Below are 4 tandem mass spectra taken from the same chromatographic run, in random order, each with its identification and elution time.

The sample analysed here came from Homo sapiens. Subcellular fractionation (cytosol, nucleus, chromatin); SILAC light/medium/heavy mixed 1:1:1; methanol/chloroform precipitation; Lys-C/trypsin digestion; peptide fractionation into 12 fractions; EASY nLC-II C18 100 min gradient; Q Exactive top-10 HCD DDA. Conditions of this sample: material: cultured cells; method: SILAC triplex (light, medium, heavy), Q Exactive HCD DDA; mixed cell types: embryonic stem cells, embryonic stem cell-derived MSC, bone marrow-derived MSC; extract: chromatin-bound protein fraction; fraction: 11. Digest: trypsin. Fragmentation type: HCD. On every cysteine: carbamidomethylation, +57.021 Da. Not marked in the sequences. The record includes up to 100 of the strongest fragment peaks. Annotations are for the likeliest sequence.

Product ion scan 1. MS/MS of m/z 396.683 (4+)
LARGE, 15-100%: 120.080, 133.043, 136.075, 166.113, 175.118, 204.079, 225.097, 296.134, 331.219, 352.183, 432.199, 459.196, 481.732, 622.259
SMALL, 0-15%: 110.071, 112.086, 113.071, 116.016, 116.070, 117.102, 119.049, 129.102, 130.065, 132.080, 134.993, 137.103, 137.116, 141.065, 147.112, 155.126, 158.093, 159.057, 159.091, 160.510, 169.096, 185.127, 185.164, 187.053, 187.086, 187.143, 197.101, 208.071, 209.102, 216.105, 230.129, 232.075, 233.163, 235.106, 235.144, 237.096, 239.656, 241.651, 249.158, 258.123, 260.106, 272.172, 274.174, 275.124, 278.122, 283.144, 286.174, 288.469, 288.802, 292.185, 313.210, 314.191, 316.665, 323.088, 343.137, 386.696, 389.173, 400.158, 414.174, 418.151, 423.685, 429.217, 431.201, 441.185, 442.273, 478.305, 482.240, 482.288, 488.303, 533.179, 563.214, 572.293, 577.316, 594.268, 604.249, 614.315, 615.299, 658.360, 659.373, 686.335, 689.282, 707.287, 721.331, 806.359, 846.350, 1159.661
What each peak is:
110.071 → immonium H
112.086 → immonium R-17
133.043 → immonium C(cam)
136.075 → immonium Y
158.093 → y1-17
159.091 → immonium W
166.113 → y2^2
175.118 → y1
197.101 → a2
204.079 → int CA-28
209.102 → int HA
225.097 → b2
230.129 → int AW-28
232.075 → int CA
235.106 → int AY
258.123 → int AW
260.106 → int VC
278.122 → b3-18
288.469 → y6^3
288.802 → y6^3 isotope
296.134 → b3
313.210 → y2-18
314.191 → y2-17
316.665 → y4^2
331.219 → y2
352.183 → y5^2
418.151 → int CAW
423.685 → y6-17^2
429.217 → y3-17
431.201 → a4
432.199 → y6^2
441.185 → b7^2
459.196 → b4
481.732 → y7^2
533.179 → int CAWD
594.268 → a5
604.249 → b5-18
614.315 → y4-18
615.299 → y4-17
622.259 → b5
686.335 → y5-17
721.331 → b6
Sequences that fit: {"SHAYYVCAWDRR": "secure"}
Elution time: 62.5 minutes

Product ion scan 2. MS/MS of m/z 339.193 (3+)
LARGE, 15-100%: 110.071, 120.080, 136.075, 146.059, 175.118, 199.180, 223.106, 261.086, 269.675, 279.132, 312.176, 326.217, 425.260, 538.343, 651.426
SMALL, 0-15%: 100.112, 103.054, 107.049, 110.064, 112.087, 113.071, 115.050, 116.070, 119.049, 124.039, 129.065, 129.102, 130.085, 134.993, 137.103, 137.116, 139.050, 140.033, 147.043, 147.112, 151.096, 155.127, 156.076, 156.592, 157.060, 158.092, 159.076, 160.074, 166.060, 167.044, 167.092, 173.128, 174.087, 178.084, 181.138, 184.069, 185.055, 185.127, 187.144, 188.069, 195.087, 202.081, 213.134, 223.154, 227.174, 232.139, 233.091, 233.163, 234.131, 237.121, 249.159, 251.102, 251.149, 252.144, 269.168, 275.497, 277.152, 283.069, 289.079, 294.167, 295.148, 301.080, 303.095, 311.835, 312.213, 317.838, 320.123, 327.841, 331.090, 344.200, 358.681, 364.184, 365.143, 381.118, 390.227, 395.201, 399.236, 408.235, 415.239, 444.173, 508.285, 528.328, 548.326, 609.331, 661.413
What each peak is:
110.071 → immonium H
112.087 → immonium R-17
136.075 → immonium Y
156.592 → y2^2
158.092 → y1-17
174.087 → a2
175.118 → y1
184.069 → b2-18
185.055 → b2-17
199.180 → int LI-28
202.081 → b2
213.134 → y3^2
223.106 → int SY-28
223.154 → int LH-28
227.174 → int LI
233.091 → int SY-18
249.159 → int YL-28
251.102 → int SY
251.149 → int LH
269.675 → y4^2
277.152 → int YL
294.167 → y2-18
295.148 → y2-17
312.176 → y2
326.217 → y5^2
364.184 → int SYL
365.143 → b3
399.236 → y6-17^2
408.235 → y3-17
425.260 → y3
508.285 → parent^2
538.343 → y4
651.426 → y5
Sequences that fit: {"NSYLILHR": "secure"}
Elution time: 62.9 minutes

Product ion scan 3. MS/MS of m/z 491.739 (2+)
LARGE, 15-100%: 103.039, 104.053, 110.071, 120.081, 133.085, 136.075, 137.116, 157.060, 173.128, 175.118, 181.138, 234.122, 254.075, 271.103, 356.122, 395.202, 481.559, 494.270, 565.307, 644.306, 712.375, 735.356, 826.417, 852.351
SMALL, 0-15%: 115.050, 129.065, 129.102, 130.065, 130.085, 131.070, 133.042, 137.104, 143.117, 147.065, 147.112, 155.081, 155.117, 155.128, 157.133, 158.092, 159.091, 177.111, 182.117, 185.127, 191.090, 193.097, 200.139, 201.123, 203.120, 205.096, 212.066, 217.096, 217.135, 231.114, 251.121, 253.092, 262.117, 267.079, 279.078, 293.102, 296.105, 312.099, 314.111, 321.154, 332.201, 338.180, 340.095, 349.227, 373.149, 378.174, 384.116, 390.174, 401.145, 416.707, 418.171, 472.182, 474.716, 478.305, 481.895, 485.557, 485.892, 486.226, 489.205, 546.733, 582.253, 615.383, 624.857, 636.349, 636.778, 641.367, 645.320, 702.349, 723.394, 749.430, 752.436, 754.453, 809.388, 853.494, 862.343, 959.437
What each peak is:
120.081 → immonium F
129.065 → a1
136.075 → immonium Y
157.060 → b1
158.092 → y1-17
175.118 → y1
234.122 → int NF-28
253.092 → b2-18
254.075 → b2-17
262.117 → int NF
271.103 → b2
321.154 → y2-17
338.180 → y2
378.174 → y3-17
390.174 → a3
395.202 → y3
401.145 → b3-17
418.171 → b3
472.182 → b4-17
489.205 → b4
494.270 → y4
565.307 → y5
712.375 → y6
809.388 → y7-17
826.417 → y7
Sequences that fit: {"[Acetyl]-NNFAVGYR": "secure"}
Elution time: 86.8 minutes

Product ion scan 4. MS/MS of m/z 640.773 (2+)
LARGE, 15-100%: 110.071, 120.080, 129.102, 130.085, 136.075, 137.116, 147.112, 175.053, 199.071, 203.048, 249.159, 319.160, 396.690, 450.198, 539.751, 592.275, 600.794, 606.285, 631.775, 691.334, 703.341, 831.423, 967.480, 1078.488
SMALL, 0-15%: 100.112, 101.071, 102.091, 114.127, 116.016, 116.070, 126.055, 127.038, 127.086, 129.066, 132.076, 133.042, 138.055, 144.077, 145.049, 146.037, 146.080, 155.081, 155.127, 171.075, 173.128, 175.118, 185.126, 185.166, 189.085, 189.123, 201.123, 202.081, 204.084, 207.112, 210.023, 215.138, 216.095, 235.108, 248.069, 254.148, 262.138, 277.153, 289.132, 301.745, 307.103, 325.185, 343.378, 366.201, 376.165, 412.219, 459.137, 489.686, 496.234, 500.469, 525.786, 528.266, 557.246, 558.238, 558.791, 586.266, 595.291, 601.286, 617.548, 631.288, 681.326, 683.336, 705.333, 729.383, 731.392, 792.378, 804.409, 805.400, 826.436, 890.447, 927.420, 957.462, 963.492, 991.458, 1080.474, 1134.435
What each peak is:
129.102 → y1-18
130.085 → y1-17
133.042 → immonium C(cam)
147.112 → y1
175.053 → a1
203.048 → b1
254.148 → int PGV
262.138 → y2
319.160 → y3
376.165 → int SCK
450.198 → y4
496.234 → y9^2
539.751 → y10^2
606.285 → y6
631.775 → parent-18^2
703.341 → y7
831.423 → y8
991.458 → y9
1078.488 → y10
1134.435 → b10
Sequences that fit: {"[Acetyl]-CSCKPGVMGDK": "secure"}
Elution time: 47.2 minutes